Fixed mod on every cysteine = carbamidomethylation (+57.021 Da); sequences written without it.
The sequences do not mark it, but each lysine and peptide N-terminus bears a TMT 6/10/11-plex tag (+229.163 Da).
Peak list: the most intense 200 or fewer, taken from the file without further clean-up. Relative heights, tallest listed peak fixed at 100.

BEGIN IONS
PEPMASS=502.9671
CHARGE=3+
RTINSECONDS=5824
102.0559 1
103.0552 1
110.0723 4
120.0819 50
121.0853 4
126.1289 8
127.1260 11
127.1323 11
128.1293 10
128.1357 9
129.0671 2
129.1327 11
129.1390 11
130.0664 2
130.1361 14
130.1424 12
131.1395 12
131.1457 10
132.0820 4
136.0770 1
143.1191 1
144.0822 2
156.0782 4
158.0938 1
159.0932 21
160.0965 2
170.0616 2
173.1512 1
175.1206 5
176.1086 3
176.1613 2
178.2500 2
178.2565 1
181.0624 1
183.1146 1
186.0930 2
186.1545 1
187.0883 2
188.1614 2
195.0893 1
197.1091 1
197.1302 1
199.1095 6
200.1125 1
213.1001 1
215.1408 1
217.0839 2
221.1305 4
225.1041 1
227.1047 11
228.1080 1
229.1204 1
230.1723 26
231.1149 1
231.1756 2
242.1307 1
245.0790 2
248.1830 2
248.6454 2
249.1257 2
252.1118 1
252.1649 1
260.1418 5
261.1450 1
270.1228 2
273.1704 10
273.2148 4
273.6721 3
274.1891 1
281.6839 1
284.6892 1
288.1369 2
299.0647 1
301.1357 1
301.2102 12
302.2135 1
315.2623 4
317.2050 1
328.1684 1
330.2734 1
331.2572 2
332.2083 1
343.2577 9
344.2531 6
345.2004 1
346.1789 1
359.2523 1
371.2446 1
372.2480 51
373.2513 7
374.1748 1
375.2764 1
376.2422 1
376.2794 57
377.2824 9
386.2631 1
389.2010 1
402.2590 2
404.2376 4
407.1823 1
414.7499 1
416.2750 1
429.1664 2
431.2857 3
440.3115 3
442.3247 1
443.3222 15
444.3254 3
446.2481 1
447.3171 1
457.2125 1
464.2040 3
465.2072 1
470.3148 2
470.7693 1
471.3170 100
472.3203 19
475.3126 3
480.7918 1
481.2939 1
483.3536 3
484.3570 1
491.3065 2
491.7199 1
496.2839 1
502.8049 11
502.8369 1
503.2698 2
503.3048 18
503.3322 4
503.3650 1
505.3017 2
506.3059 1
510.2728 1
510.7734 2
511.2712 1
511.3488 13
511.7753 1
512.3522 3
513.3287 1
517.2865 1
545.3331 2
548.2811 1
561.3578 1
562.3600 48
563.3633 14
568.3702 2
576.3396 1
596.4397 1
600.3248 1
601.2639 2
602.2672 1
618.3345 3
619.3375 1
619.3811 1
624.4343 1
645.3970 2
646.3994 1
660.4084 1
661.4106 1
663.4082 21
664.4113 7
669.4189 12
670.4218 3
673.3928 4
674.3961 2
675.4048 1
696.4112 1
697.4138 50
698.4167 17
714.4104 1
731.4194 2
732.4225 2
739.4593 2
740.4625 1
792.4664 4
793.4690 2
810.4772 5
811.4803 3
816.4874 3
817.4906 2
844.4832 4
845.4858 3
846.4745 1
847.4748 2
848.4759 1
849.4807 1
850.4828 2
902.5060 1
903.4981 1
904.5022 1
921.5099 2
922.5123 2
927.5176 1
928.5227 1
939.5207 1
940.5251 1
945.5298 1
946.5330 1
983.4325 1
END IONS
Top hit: AAVPEFTWK
Reliability: 99%
Could also be: none
Mods: only the fixed ones; Formula: C67[13C]8H113N13[15N]2O17; Monoisotopic mass: 1505.8648 Da; Mass error: +9.7 ppm; Bond coverage: 8 of 8; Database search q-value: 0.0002; Source protein: TRAP dicarboxylate transporter-DctP subunit (Dhaf_1241, B8G183); Measured neutral mass: 1505.879 Da; Stretches of unproven order: none
Matched peaks:
b3	471.32
y1	376.28
b2	372.25
b5	697.41
immonium F	120.08
y2	562.36
intact tag	230.17
y3	663.41
immonium W	159.09
b3 13C	472.32
b5 13C	698.42
a3	443.32
y2 13C	563.36
reporter	130.14
reporter	131.14
reporter	130.14
b1	301.21
a5	669.42
reporter	127.13
int(PE)	227.10
reporter	129.13
reporter	127.13
reporter	129.14
reporter	128.13
y2-NH3++	273.17
reporter	131.15
reporter	128.14
y1 13C	377.28
reporter	126.13
y3 13C	664.41
b2 13C	373.25
a2	344.25
int(PE-CO)	199.11
y4	810.48
int(TW-CO)	260.14
b6	844.48
a1	273.21
int(FT-CO)	221.13
immonium F 13C	121.09
y4-H2O	792.47
a3 13C	444.33
a5 13C	670.42
a6	816.49
y2-NH3++ 13C	273.67
y4 13C	811.48
b6 13C	845.49
y5-H2O	921.51
b4	568.37
int(FT)	249.13
y3-H2O	645.40
intact tag 13C	231.18
a6 13C	817.49
y2-NH3	545.33
int(TW)	288.14
immonium W 13C	160.10
y4-H2O 13C	793.47
y5-H2O 13C	922.51
int(VP)	197.13
b7-H2O	927.52
int(PE) 13C	228.11
b7	945.53
y3-H2O 13C	646.40
y1-NH3	359.25
int(FT-H2O)	231.11
b7-H2O 13C	928.52
int(PEF)	374.17
immonium E	102.06
b1 13C	302.21
y5	939.52
y6-NH3++	510.27
y2++	281.68
y5 13C	940.53
b7 13C	946.53
int(TW-CO) 13C	261.15
y3++	332.21
int(PE-CO) 13C	200.11

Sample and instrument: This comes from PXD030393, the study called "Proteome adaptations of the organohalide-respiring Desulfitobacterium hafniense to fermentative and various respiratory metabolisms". The biological material was derived from Desulfitobacterium hafniense DCB-2. Conditions of this sample: strain: DCB-2; material: cells; extract: OFF-Gel peptide fraction; fraction: 07. The proteins had been digested by trypsin. Instrument: Orbitrap Fusion Lumos, HCD.